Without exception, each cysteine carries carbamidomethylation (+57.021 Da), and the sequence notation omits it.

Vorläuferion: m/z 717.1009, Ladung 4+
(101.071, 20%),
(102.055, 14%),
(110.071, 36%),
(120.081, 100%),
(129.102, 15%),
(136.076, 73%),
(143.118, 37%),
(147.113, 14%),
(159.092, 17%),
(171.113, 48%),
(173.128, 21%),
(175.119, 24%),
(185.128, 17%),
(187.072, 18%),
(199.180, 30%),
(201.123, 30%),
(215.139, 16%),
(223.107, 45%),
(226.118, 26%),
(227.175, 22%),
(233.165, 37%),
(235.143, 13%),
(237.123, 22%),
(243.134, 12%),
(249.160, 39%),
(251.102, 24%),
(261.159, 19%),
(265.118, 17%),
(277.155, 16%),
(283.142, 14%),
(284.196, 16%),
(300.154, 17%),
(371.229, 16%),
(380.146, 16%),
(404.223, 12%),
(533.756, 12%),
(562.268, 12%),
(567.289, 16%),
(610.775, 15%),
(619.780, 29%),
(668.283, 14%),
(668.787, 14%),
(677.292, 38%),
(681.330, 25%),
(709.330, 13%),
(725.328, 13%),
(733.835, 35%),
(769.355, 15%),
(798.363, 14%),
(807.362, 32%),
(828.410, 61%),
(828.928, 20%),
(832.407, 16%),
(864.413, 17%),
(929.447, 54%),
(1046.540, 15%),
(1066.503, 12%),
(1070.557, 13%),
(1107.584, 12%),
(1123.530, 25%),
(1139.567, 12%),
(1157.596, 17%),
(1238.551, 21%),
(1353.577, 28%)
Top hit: VALSPQGTAQGELFLDDGHTFNYQTR
Probability correct: 0.99
PTMs: none
Elemental formula: C126H189N35O42
Mass error: +0.5 ppm
Matched intensity: 68%
Cleavages seen: 15 of 25
Protein: Neutral alpha-glucosidase AB (GANAB, Q14697)
Residues: 832-857
Stretches of unproven order: V1-A2, P5-E12, T20-F21, Q24-T25
Annotated peaks: 120.08 is imm(F); 136.08 is imm(Y); 929.45 is y7; 171.11 is b2; 677.29 is y11++; 233.17 is int(LF-CO); 143.12 is a2; 110.07 is imm(H); 733.84 is y12++; 807.36 is y13++; 201.12 is int(LS); 619.78 is y10++; 1353.58 is y11; 226.12 is int(PQ); 1123.53 is y9; 681.33 is y5; 175.12 is y1; 1238.55 is y10; 173.13 is int(LS-CO); 101.07 is imm(Q); 261.16 is int(LF); 187.07 is int(GE); 300.15 is int(GEL); 185.13 is int(AL); 215.14 is int(EL-CO); 284.20 is b3; 371.23 is b4; 567.29 is y4; 610.78 is y10-H2O++; 668.79 is y11-NH3++; 798.36 is y13-H2O++; 102.06 is imm(E); 283.14 is int(PQG); 668.28 is y11-H2O++; 725.33 is y12-NH3++; 562.27 is y9++; 1066.50 is y8; 533.76 is y8++; 1139.57 is b12; 404.22 is y3; 243.13 is int(EL)

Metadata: Biological source: Homo sapiens. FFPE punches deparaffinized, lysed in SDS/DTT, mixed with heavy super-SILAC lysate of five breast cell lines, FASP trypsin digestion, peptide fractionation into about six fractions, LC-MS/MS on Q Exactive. Sample conditions: material: breast tumour tissue (FFPE) spiked with super-SILAC mix. Fragmentation: HCD.